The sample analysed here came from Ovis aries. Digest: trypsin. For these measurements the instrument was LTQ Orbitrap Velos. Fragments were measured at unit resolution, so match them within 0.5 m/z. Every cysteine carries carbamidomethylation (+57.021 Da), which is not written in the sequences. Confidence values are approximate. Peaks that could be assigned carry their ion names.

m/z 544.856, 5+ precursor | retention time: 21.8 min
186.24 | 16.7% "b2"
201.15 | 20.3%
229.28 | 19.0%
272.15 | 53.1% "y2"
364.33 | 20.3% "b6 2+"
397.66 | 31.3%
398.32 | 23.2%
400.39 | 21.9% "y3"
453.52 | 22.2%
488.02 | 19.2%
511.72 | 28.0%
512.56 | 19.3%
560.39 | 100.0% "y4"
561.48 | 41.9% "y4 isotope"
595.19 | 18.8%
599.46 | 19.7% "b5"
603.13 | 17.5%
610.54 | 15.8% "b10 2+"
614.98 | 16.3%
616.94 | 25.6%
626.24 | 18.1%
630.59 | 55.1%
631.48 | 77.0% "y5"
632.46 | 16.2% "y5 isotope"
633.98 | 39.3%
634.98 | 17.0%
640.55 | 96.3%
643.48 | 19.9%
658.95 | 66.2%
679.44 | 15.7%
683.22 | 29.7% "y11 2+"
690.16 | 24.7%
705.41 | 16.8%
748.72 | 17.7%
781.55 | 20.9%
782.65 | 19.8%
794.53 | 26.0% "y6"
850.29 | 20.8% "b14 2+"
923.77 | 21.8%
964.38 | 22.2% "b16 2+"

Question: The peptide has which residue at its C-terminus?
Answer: Arginine, written R.

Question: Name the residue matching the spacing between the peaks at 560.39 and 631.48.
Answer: The interval measures 71.09 and matches alanine (A), residue mass 71.04.

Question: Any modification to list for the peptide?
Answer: Yes. Mods: oxidation on M4.

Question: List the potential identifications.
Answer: GKEM[Oxidation]HKEEYAHNEVVEYACKPR (confidence 98%)